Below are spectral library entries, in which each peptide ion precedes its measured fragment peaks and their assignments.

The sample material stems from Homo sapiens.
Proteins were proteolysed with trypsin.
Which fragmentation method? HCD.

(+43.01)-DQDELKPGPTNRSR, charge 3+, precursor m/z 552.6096
> x=129.102 y=0.15
> x=131.045 y=0.04 a1
> x=133.061 y=0.05
> x=147.113 y=0.03
> x=159.040 y=0.06 b1
> x=175.119 y=0.03 y1
> x=176.067 y=0.02
> x=226.083 y=0.03
> x=227.066 y=0.05 int. DE-H2O
> x=242.187 y=0.03 int. LK
> x=244.093 y=0.11 int. QD
> x=245.077 y=0.03 int. DE
> x=270.073 y=0.02 b2-NH3
> x=287.100 y=0.05 b2
> x=356.110 y=0.02
> x=359.121 y=0.05
> x=365.703 y=0.03 y6^2
> x=368.074 y=0.04
> x=385.099 y=0.03 b3-NH3
> x=394.213 y=0.05 y7^2
> x=402.126 y=0.05 b3
> x=412.897 y=0.04
> x=433.733 y=0.03 y8-H2O^2
> x=434.226 y=0.08 y8-NH3^2
> x=442.739 y=1.00 y8^2
> x=457.244 y=0.04 y12^3
> x=488.162 y=0.03
> x=488.254 y=0.03
> x=488.582 y=0.02
> x=493.928 y=0.14
> x=494.257 y=0.33
> x=497.117 y=0.02
> x=498.276 y=0.03 y9-NH3^2
> x=499.932 y=0.07 y13^3
> x=506.786 y=0.26 y9^2
> x=511.928 y=0.05
> x=526.594 y=0.03
> x=531.168 y=0.04 b4
> x=532.270 y=0.04
> x=532.602 y=0.04
> x=538.274 y=0.20
> x=541.258 y=0.04
> x=542.787 y=0.03
> x=546.934 y=0.20 parent-NH3^3
> x=548.793 y=0.03
> x=549.041 y=0.03
> x=563.329 y=0.31 y10^2
> x=618.845 y=0.07 y11-H2O^2
> x=619.840 y=0.02
> x=627.849 y=0.25 y11^2
> x=664.358 y=0.04
> x=667.363 y=0.02
> x=676.358 y=0.04 y12-H2O^2
> x=676.859 y=0.05 y12-H2O^2 isotope
> x=685.363 y=0.39 y12^2
> x=728.374 y=0.04
> x=740.881 y=0.07 y13-NH3^2
> x=749.389 y=0.05 y13^2
> x=770.394 y=0.04 y7-NH3
> x=846.417 y=0.01
> x=867.444 y=0.08 y8-NH3
> x=877.445 y=0.02
> x=884.469 y=0.07 y8
> x=977.478 y=0.02
Posterior probability: 99%

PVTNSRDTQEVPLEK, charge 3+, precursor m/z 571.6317
> x=101.006 y=0.07
> x=102.055 y=0.08 E immonium
> x=112.076 y=0.03
> x=129.102 y=0.26 y1-H2O
> x=130.086 y=0.19 y1-NH3
> x=136.076 y=0.06
> x=141.066 y=0.06
> x=143.118 y=0.24
> x=147.112 y=0.43 y1
> x=150.988 y=0.03
> x=159.076 y=0.06
> x=169.133 y=1.00 a2
> x=171.112 y=0.10
> x=173.128 y=0.04 int. VT-CO
> x=183.149 y=0.08 int. PL-CO
> x=187.071 y=0.10
> x=197.092 y=0.06
> x=197.128 y=0.32 b2
> x=201.123 y=0.05 int. VT
> x=211.144 y=0.11 int. PL
> x=240.133 y=0.07
> x=244.093 y=0.04
> x=246.181 y=0.07
> x=258.144 y=0.16 y2-H2O
> x=276.155 y=0.15 y2
> x=285.117 y=0.05
> x=298.175 y=0.05 b3
> x=326.170 y=0.09 int. EVP
> x=331.197 y=0.11
> x=340.186 y=0.16 int. PLE
> x=347.228 y=0.03
> x=379.234 y=0.04
> x=381.225 y=0.05
> x=397.243 y=0.05
> x=407.228 y=0.06
> x=468.282 y=0.04 y4-H2O
> x=486.292 y=0.50 y4
> x=500.247 y=0.04 b9^2
> x=555.761 y=0.04 b10-H2O^2
> x=556.259 y=0.04 b10-NH3^2
> x=564.767 y=0.19 b10^2
> x=565.628 y=0.11 parent-H2O^3
> x=585.360 y=0.06 y5
> x=604.294 y=0.05
> x=614.300 y=0.08 b11^2
> x=642.341 y=0.05
> x=651.338 y=0.04 y11^2
> x=692.394 y=0.22
> x=708.359 y=0.09 y12^2
> x=749.879 y=0.04 y13-H2O^2
> x=750.372 y=0.06 y13-NH3^2
> x=758.882 y=0.80 y13^2
> x=764.425 y=0.12
> x=808.416 y=0.29 y14^2
> x=821.932 y=0.04
> x=854.293 y=0.04
> x=857.281 y=0.04
> x=932.404 y=0.11
> x=972.305 y=0.08
> x=1003.474 y=0.04
> x=1031.474 y=0.26
> x=1128.526 y=0.04 b10
> x=1130.543 y=0.07
> x=1227.589 y=0.04 b11
Posterior probability: 99%

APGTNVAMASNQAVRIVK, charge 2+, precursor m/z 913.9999
> x=141.103 y=0.05 a2
> x=251.151 y=0.05
> x=258.090 y=0.05
> x=327.166 y=0.05 b4
> x=370.173 y=0.11 int. PGTN
> x=373.208 y=0.10
> x=424.183 y=0.10 b5-NH3
> x=441.205 y=0.05 b5
> x=469.241 y=0.14 int. PGTNV
> x=495.259 y=0.05
> x=512.285 y=0.18 a6
> x=513.269 y=0.15
> x=515.367 y=0.19 y4
> x=522.268 y=0.05 b6-H2O
> x=523.255 y=0.19 b6-NH3
> x=540.278 y=0.29 b6
> x=587.789 y=0.11
> x=594.295 y=0.09 b7-NH3
> x=611.316 y=0.15 b7
> x=614.433 y=0.11 y5
> x=622.304 y=0.28
> x=637.333 y=0.12
> x=652.312 y=0.23
> x=671.295 y=0.17
> x=685.480 y=0.07 y6
> x=734.868 y=0.10 b15^2
> x=742.361 y=0.12 b8
> x=750.922 y=0.05 y14^2
> x=791.412 y=0.16 b16^2
> x=795.372 y=0.11 b9-H2O
> x=826.947 y=0.06
> x=829.954 y=0.10 y16^2
> x=840.945 y=0.22 b17^2
> x=842.486 y=0.05
> x=849.952 y=0.05
> x=870.486 y=0.06
> x=878.489 y=0.22 y17^2
> x=878.988 y=0.27 y17^2 isotope
> x=879.475 y=0.09
> x=885.472 y=0.05
> x=892.481 y=0.05
> x=896.444 y=0.11
> x=905.004 y=0.18 parent-H2O^2
> x=905.493 y=0.45 parent-NH3^2
> x=927.571 y=0.14 y8
> x=967.449 y=0.05
> x=983.450 y=0.05
> x=986.513 y=0.11
> x=1014.615 y=0.43 y9
> x=1015.602 y=0.19
> x=1053.480 y=0.09
> x=1084.499 y=0.13
> x=1085.646 y=0.58 y10
> x=1146.562 y=0.05
> x=1159.631 y=0.10
> x=1174.573 y=0.08
> x=1216.681 y=0.49 y11
> x=1243.590 y=0.26
> x=1287.719 y=1.00 y12
> x=1303.622 y=0.32
> x=1341.573 y=0.24
> x=1386.789 y=0.18 y13
> x=1500.821 y=0.21 y14
> x=1658.913 y=0.22 y16
Posterior probability: 99%